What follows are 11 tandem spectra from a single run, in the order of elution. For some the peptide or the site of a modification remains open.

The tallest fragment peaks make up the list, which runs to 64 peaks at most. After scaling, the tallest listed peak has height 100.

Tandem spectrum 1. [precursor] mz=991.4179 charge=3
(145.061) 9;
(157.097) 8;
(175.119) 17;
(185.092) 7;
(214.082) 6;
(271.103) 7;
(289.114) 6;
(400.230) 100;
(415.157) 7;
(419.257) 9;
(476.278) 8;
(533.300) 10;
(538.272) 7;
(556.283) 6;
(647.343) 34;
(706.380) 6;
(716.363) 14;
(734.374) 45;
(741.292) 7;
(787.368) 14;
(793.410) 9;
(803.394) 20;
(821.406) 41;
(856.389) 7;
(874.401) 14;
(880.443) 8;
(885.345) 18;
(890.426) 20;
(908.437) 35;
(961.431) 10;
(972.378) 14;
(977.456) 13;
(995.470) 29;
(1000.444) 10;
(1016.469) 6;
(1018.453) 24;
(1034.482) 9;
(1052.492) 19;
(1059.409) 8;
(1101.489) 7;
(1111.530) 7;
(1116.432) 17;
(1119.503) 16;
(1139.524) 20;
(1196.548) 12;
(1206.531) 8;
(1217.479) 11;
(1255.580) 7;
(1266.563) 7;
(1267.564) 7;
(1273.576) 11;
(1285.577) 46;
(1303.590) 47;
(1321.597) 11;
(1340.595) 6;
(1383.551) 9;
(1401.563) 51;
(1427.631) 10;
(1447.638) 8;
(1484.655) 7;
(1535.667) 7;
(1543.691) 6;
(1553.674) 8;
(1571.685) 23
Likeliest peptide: [TMTpro]-GGGGNSSSSGSGSGSGSPSTGSSGSSSS[Phospho]PGAR (85%); alternatively [TMTpro]-GGGGNSSSSGSGSGSGSPSTGSSGSSS[Phospho]SPGAR (10%)
Explained intensity: 86%
Cleavages seen: 23 of 31
Protein match: Aspartate-beta-hydroxylase (Asph, A0ABK0M848)
Protein positions: 9-40
Interpreted peaks (first sequence): 400.230 is y4, 1401.563 is y15, 1303.590 is y15-H3PO4, 734.374 is b6, 821.406 is b7, 908.437 is b8, 647.343 is b5, 995.470 is b9, 1018.453 is y12-H3PO4, 1571.685 is b17, 803.394 is b7-H2O, 890.426 is b8-H2O, 1139.524 is b11, 1052.492 is b10, 885.345 is y9, 1116.432 is y12, 175.119 is y1, 1119.503 is y13-H3PO4, 787.368 is y9-H3PO4, 874.401 is y10-H3PO4, 972.378 is y10, 716.363 is b6-H2O, 977.456 is b9-H2O, 1196.548 is b12, 1217.479 is y13, 1427.631 is b15, 961.431 is y11-H3PO4, 533.300 is b4, 1034.482 is b10-H2O, 793.410 is a7, 145.061 is int. SG, 419.257 is b2, 1383.551 is y15-H2O, 1447.638 is y17-H3PO4, 1206.531 is y14-H3PO4, 1553.674 is b17-H2O, 157.097 is int. SP-CO, 880.443 is a8, 1059.409 is y11, 476.278 is b3, 741.292 is y7, 271.103 is int. NSS-H2O, 185.092 is int. SP, 1484.655 is b16, 1111.530 is a11, 1340.595 is b14, 706.380 is a6, 1543.691 is a17, 556.283 is y6-H3PO4, 289.114 is int. NSS

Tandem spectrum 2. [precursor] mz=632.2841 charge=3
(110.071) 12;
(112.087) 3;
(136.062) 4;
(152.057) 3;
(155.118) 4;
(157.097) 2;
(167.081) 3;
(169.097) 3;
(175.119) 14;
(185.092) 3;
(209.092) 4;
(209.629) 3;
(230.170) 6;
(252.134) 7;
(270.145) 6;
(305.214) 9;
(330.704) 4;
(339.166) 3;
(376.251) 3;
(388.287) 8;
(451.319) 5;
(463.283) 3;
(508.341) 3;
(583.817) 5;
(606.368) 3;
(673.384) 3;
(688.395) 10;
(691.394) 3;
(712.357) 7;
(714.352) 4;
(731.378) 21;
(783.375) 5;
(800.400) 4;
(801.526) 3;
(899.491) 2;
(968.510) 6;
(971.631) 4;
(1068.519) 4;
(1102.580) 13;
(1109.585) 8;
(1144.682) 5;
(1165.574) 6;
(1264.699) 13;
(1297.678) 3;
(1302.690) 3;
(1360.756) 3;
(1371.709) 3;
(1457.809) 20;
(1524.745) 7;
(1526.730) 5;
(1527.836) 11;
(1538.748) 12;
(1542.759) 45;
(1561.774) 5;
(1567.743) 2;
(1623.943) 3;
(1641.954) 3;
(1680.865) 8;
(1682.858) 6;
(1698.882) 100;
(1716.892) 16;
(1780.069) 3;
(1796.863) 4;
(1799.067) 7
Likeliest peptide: [TMTpro]-ASVS[Phospho]GPNS[Phospho]PSESRR (85%); alternatively something else (15%)
Explained intensity: 16%
Cleavages seen: 5 of 13
Protein match: RING-type E3 ubiquitin transferase (Mid2, A0A0G2JWJ3)
Protein positions: 109-122
Interpreted peaks: 731.378 is y6, 175.119 is y1, 688.395 is b5-H3PO4, 305.214 is whole tag, 800.400 is y7-H3PO4, 1068.519 is y10-H3PO4, 714.352 is y6-NH3, 209.629 is y3^2, 112.087 is imm R-NH3, 463.283 is b2, 376.251 is b1, 899.491 is b7-H3PO4

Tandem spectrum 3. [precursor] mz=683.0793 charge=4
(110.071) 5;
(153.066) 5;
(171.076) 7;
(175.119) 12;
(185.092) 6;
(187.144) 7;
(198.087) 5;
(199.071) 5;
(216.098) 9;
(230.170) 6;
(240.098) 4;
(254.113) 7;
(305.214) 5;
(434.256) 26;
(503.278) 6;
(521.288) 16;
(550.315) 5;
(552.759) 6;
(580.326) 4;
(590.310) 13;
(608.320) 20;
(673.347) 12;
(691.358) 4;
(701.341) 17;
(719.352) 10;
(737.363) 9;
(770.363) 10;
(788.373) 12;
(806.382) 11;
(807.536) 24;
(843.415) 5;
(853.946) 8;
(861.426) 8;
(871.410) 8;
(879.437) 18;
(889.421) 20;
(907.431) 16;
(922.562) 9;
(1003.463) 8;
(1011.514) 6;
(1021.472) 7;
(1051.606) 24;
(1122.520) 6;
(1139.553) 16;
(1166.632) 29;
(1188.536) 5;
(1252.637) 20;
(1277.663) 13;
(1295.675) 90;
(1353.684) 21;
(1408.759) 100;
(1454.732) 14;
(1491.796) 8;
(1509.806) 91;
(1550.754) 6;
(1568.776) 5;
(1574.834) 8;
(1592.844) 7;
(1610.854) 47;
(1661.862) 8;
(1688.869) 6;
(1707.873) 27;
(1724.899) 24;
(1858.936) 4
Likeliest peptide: [TMTpro]-ESSES[Phospho]TNTTIEDEDTK[TMTpro]VR (45%); alternatively [TMTpro]-ESSESTNTT[Phospho]IEDEDTK[TMTpro]VR (25%); alternatively [TMTpro]-ESSESTNT[Phospho]TIEDEDTK[TMTpro]VR (20%); alternatively [TMTpro]-ESSEST[Phospho]NTTIEDEDTK[TMTpro]VR (10%)
Protein match: Calcium/calmodulin-dependent protein kinase type II subunit alpha (Camk2a, P11275)
Protein positions: 329-346
Interpreted peaks (first sequence): 1408.759 is y9, 1509.806 is y10, 1295.675 is y8, 1610.854 is y11, 1166.632 is y7, 1707.873 is y12-NH3, 434.256 is b1, 1051.606 is y6, 1724.899 is y12, 807.536 is y4, 608.320 is b3, 907.431 is b6-H3PO4, 521.288 is b2, 1277.663 is y8-H2O, 590.310 is b3-H2O, 175.119 is y1, 806.382 is b5-H3PO4, 719.352 is b4-H2O, 737.363 is b4, 216.098 is int. TN, 922.562 is y5, 853.946 is y12-H2O^2, 1491.796 is y10-H2O, 1592.844 is y11-H2O, 1021.472 is b7-H3PO4, 503.278 is b2-H2O, 1122.520 is b8-H3PO4, 198.087 is int. TN-H2O, 305.214 is whole tag, 580.326 is a3

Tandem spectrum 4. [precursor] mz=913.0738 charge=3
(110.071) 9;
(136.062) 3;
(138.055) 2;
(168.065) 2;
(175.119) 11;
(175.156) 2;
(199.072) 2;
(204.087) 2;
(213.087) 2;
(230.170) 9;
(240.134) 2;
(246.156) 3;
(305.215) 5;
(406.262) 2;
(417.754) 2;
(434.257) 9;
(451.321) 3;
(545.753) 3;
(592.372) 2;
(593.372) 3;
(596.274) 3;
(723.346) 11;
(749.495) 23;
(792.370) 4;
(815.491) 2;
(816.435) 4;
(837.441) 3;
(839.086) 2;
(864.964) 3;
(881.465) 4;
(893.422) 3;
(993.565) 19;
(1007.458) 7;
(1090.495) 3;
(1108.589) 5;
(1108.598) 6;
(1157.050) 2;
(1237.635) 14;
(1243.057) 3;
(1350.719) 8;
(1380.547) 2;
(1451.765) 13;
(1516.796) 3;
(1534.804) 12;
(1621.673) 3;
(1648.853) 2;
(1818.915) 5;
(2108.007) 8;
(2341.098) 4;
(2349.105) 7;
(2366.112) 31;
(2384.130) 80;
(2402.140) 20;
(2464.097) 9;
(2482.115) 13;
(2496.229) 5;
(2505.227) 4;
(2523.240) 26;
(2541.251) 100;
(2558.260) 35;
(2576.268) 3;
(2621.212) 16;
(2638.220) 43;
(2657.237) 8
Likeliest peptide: [TMTpro]-ESSDS[Phospho]TNT[Phospho]TIEDEDAK[TMTpro]AR (80%); alternatively [TMTpro]-ESSDS[Phospho]TNTT[Phospho]IEDEDAK[TMTpro]AR (10%); alternatively [TMTpro]-ESSDST[Phospho]NT[Phospho]TIEDEDAK[TMTpro]AR (5%)
Protein match: Calcium/calmodulin-dependent protein kinase type II subunit beta (Camk2b, P08413)
Protein positions: 393-410
Interpreted peaks (first sequence): 749.495 is y4, 993.565 is y6, 1237.635 is y8, 1451.765 is y10, 1534.804 is y11-H3PO4, 175.119 is y1, 723.346 is b4, 434.257 is b1, 1350.719 is y9, 1007.458 is b7-H3PO4, 1108.589 is y7, 305.215 is whole tag, 792.370 is b5-H3PO4, 893.422 is b6-H3PO4, 246.156 is y2, 1648.853 is y12-H3PO4, 406.262 is a1

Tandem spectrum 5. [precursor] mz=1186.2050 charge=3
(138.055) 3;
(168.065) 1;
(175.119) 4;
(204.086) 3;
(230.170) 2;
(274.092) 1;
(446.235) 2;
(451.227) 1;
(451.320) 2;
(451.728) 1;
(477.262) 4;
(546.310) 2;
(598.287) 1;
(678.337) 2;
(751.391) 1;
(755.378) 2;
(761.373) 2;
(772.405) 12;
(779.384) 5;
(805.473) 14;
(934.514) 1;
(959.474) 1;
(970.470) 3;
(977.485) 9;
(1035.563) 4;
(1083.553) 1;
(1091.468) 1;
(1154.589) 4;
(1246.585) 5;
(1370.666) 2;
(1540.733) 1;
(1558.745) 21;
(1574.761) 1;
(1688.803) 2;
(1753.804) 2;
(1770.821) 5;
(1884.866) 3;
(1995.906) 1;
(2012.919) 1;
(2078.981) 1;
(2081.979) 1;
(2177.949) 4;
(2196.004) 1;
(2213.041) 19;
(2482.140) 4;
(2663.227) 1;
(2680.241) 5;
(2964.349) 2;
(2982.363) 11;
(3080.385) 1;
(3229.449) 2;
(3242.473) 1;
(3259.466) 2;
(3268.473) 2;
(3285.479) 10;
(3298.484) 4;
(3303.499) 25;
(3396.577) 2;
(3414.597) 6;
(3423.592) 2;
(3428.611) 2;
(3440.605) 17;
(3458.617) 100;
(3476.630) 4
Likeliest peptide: [TMTpro]-GDGGSTPTPGDSLQNPDTSSEALS[Phospho]EPESQRR (98%)
Explained intensity: 37%
Cleavages seen: 11 of 30
Protein match: Mitoguardin 2 (Miga2, A6JTY1)
Protein positions: 201-231
Interpreted peaks: 1558.745 is y14-H3PO4, 2213.041 is y20-H3PO4, 772.405 is y6, 2982.363 is y29-H3PO4, 977.485 is b8, 1770.821 is y16-H3PO4, 2680.241 is y25-H3PO4, 779.384 is b6, 1246.585 is b11, 2482.140 is y23-H3PO4, 477.262 is b2, 1154.589 is y10-H3PO4, 175.119 is y1, 970.470 is y8-H3PO4, 1884.866 is y17-H3PO4, 678.337 is b5, 546.310 is y4, 761.373 is b6-H2O, 755.378 is y6-NH3, 1688.803 is b15, 1370.666 is y12-H3PO4, 959.474 is b8-H2O, 1574.761 is b14, 2012.919 is y18-H3PO4, 451.728 is y7^2 iso1, 1083.553 is y9-H3PO4, 751.391 is a6, 451.227 is y7^2

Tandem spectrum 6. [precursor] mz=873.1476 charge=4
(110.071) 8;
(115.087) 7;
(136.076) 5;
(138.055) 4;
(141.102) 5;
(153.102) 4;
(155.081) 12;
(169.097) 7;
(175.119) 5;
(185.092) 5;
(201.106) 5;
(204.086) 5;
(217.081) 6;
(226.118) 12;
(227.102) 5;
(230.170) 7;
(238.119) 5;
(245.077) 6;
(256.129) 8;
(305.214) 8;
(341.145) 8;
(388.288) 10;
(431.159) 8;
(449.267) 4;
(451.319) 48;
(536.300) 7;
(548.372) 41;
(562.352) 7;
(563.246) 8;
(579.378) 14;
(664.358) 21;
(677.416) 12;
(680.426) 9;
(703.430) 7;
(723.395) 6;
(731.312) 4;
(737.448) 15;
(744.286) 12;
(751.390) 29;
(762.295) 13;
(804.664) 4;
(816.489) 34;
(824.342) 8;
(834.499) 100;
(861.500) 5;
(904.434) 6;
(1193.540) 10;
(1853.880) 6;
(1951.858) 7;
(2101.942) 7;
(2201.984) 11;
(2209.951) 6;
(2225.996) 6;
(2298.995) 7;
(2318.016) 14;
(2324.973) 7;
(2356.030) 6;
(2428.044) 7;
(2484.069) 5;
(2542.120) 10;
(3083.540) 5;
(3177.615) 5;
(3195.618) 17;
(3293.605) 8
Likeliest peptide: [TMTpro]-ETQT[Phospho]PLATHQSEEDEEDEEMVEPK[TMTpro] (65%); alternatively [TMTpro]-ET[Phospho]QTPLATHQSEEDEEDEEMVEPK[TMTpro] (15%); alternatively something else (20%)
Interpreted peaks (first sequence): 451.319 is y1, 548.372 is y2, 677.416 is y3, 305.214 is whole tag, 110.071 is imm H, 2324.973 is b17, 1951.858 is b14, 2356.030 is b18-H3PO4, 1853.880 is b14-H3PO4, 2209.951 is b16

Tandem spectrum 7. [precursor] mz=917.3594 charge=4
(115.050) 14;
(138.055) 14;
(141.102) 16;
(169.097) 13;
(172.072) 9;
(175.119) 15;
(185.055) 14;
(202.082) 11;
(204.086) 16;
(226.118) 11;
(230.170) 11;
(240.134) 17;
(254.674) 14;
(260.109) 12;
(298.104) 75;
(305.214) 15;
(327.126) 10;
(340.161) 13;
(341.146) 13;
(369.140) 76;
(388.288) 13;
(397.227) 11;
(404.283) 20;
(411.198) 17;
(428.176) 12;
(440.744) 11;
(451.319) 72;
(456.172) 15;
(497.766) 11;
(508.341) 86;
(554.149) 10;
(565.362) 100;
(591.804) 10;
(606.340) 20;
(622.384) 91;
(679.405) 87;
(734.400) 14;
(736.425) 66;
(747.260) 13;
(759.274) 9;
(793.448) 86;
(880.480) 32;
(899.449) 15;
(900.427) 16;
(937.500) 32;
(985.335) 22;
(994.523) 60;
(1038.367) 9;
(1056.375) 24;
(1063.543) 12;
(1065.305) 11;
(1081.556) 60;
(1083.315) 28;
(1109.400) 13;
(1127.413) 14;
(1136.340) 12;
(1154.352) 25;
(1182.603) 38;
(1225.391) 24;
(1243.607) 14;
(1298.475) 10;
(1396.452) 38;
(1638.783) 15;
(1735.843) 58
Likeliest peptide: [Acetyl]-ADS[Phospho]ASES[Phospho]DTDAAGGGPAAMQSSC[Carbamidomethyl]SATSGGSGGGGGGK[TMTpro] (60%); alternatively [Acetyl]-ADS[Phospho]ASESDT[Phospho]DAAGGGPAAMQSSC[Carbamidomethyl]SATSGGSGGGGGGK[TMTpro] (30%)
Protein match: Coiled-coil domain containing 6 (Ccdc6, D4AEK9)
Protein positions: 2-38
Interpreted peaks (first sequence): 565.362 is y3, 622.384 is y4, 679.405 is y5, 508.341 is y2, 793.448 is y7, 369.140 is b4-H3PO4, 298.104 is b3-H3PO4, 451.319 is y1, 736.425 is y6, 994.523 is y10, 1081.556 is y11, 1396.452 is b15-H3PO4, 1182.603 is y12, 937.500 is y9, 880.480 is y8, 1083.315 is b10-H3PO4, 1154.352 is b11-H3PO4, 1225.391 is b12-H3PO4, 240.134 is int. PAA, 141.102 is int. PA-CO, 456.172 is b5-H3PO4, 305.214 is whole tag, 115.050 is int. GG, 254.674 is y2^2, 169.097 is int. PA, 1063.543 is y11-H2O, 260.109 is int. MQ, 497.766 is y10^2, 226.118 is int. GPA, 440.744 is y8^2, 397.227 is y7^2, 202.082 is int. SGG, 591.804 is y12^2, 554.149 is b5, 172.072 is int. GGG

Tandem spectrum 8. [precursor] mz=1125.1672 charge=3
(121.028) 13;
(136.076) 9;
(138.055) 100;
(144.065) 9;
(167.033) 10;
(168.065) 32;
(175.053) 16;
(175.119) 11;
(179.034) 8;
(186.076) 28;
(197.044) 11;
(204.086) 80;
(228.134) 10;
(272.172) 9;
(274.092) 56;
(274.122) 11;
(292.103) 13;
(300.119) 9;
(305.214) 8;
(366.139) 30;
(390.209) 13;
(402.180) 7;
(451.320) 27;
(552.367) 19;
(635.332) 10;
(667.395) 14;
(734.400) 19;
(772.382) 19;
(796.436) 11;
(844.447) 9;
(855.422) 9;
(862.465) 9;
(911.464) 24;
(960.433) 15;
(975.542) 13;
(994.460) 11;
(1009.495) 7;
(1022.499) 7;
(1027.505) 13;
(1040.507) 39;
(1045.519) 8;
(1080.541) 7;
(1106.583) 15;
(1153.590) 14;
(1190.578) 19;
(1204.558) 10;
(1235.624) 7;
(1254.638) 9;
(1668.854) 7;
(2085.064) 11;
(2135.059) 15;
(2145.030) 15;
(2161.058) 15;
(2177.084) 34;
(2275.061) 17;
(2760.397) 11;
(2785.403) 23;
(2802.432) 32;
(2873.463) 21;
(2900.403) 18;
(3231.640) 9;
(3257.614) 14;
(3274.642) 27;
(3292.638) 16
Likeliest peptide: [TMTpro]-SSSS[Phospho]VQLMESS[Phospho]ESTNTTIEDEDTK[TMTpro] (10%); alternatively [TMTpro]-SSSS[Phospho]VQLMESSES[Phospho]TNTTIEDEDTK[TMTpro] (10%); alternatively [TMTpro]-SSSS[Phospho]VQLMES[Phospho]SESTNTTIEDEDTK[TMTpro] (10%); alternatively [TMTpro]-SSS[Phospho]SVQLMESS[Phospho]ESTNTTIEDEDTK[TMTpro] (5%); alternatively something else (65%)
Interpreted peaks (first sequence): 1040.507 is y6, 451.320 is y1, 911.464 is y5, 734.400 is b5-H3PO4, 552.367 is y2, 960.433 is b6, 1106.583 is b8-H3PO4, 1153.590 is y7, 667.395 is y3, 975.542 is b7-H3PO4, 390.209 is y4-NH3^2, 796.436 is y4, 635.332 is b4-H3PO4, 1204.558 is b8, 1254.638 is y8, 862.465 is b6-H3PO4, 305.214 is whole tag, 1022.499 is y6-H2O, 1235.624 is b9-H3PO4

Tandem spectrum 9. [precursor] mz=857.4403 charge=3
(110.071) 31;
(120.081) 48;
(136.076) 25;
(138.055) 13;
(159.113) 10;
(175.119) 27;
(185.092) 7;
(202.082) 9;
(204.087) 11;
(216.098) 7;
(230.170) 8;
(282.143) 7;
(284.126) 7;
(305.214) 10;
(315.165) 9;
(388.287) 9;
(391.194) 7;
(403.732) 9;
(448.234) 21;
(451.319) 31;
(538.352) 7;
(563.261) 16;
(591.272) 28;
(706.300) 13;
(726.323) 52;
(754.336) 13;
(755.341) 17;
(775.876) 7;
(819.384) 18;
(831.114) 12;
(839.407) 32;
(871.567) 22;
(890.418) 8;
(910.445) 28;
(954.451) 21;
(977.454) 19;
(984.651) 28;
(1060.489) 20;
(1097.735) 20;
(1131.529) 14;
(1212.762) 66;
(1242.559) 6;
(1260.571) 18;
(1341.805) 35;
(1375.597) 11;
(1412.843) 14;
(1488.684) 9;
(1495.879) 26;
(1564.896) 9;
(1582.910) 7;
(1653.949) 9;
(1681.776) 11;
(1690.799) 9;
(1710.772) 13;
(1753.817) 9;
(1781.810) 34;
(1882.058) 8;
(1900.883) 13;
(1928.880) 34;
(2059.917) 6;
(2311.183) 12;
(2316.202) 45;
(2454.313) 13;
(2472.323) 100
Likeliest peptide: [TMTpro]-RPTVLILDEAT[Phospho]SALDAESER (95%)
Explained intensity: 36%
Cleavages seen: 13 of 19
Protein match: Mitochondrial potassium channel ATP-binding subunit (Abcb8, Q5RKI8)
Protein positions: 611-630
Interpreted peaks: 1212.762 is b8, 1341.805 is b9, 984.651 is b6, 591.272 is y5, 175.119 is y1, 1495.879 is b11-H3PO4, 871.567 is b5, 1097.735 is b7, 1060.489 is y10-H3PO4, 977.454 is y9, 1260.571 is y12-H3PO4, 819.384 is y7, 1131.529 is y11-H3PO4, 1412.843 is b10, 706.300 is y6, 1375.597 is y13-H3PO4, 305.214 is whole tag, 1653.949 is b13-H3PO4, 1488.684 is y14-H3PO4, 890.418 is y8, 1882.058 is b15-H3PO4, 1582.910 is b12-H3PO4, 391.194 is y3

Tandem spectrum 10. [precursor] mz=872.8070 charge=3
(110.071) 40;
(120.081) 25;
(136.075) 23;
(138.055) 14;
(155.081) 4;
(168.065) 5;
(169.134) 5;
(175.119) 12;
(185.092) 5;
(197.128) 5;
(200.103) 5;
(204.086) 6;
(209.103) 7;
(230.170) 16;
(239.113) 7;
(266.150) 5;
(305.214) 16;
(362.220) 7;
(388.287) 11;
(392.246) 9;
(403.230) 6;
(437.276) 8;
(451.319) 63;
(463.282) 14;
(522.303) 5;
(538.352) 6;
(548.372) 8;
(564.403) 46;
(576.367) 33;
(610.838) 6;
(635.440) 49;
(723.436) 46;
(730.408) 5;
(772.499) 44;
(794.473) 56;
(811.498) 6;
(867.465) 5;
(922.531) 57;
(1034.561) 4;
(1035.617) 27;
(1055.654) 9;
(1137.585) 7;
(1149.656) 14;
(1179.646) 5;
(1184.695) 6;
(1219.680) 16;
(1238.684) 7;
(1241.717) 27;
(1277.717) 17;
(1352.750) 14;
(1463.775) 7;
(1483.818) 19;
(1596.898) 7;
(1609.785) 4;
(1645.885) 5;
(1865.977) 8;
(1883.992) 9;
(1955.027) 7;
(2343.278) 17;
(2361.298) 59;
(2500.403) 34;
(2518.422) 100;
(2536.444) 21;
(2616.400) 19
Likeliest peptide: [TMTpro]-SALFAQINQGES[Phospho]ITHALK[TMTpro] (95%)
Explained intensity: 61%
Cleavages seen: 15 of 17
Protein match: Adenylyl cyclase-associated protein 1 (Cap1, Q08163)
Protein positions: 254-271
Interpreted peaks: 451.319 is y1, 922.531 is b6, 794.473 is b5, 635.440 is y3, 723.436 is b4, 564.403 is y2, 772.499 is y4, 110.071 is imm H, 576.367 is b3, 1035.617 is b7, 1241.717 is y9-H3PO4, 120.081 is imm F, 2616.400 is precursor, 1483.818 is y11-H3PO4, 1277.717 is b9, 305.214 is whole tag, 463.282 is b2, 1149.656 is b8, 392.246 is b1, 1883.992 is b15-H3PO4, 1055.654 is y7-H3PO4, 437.276 is y5^2, 548.372 is a3, 1955.027 is b16-H3PO4, 1463.775 is b11, 1596.898 is y12-H3PO4, 209.103 is int. HA, 239.113 is int. TH, 1184.695 is y8-H3PO4, 200.103 is int. AQ, 1645.885 is b13-H3PO4, 1034.561 is b17-H3PO4^2

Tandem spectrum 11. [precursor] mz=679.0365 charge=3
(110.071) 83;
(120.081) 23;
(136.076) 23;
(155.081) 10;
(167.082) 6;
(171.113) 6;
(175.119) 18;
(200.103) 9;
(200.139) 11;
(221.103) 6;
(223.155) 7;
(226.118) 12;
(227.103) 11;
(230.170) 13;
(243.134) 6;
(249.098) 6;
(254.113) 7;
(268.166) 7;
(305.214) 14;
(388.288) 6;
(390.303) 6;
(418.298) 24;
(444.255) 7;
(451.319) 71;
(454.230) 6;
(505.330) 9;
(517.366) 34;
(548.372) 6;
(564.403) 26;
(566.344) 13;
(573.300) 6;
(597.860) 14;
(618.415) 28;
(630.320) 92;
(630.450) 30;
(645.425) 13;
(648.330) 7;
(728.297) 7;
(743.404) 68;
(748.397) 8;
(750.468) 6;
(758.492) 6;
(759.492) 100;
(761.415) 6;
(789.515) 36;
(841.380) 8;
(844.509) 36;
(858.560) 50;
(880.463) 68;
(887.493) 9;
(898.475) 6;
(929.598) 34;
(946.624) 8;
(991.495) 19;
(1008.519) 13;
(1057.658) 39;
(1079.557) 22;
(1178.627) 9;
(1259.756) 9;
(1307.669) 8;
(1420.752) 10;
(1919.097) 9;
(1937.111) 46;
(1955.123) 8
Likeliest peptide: [TMTpro]-LVLEVAQHLGES[Phospho]TVR (70%); alternatively [TMTpro]-LVLEVAQHLGEST[Phospho]VR (30%)
Interpreted peaks (first sequence): 759.492 is b4, 630.320 is y6-H3PO4, 110.071 is imm H, 880.463 is y8-H3PO4, 743.404 is y7-H3PO4, 858.560 is b5, 1057.658 is b7, 517.366 is b2, 929.598 is b6, 630.450 is b3, 418.298 is b1, 1079.557 is y10-H3PO4, 175.119 is y1, 305.214 is whole tag, 597.860 is b8^2, 1008.519 is y9-H3PO4, 1420.752 is y13-H3PO4, 200.103 is int. AQ, 1178.627 is y11-H3PO4, 1307.669 is y12-H3PO4, 841.380 is y7, 444.255 is y4-H3PO4, 728.297 is y6, 171.113 is int. VA, 573.300 is y5-H3PO4, 390.303 is a1, 243.134 is int. LE

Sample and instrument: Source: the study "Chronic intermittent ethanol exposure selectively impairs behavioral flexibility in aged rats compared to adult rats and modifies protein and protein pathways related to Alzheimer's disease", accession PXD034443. The sample was sourced from Rattus norvegicus. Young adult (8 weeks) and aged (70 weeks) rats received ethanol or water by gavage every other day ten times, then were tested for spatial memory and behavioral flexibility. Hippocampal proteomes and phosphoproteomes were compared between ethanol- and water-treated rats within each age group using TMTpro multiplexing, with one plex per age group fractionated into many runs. Recorded for this sample: material: hippocampus; time: young adult (8 weeks old at start); extract: phosphopeptide enrichment; tmt mix: ethanol gavage and water gavage rats; fraction: 3. enzyme=trypsin. For these measurements the instrument was Q Exactive HF.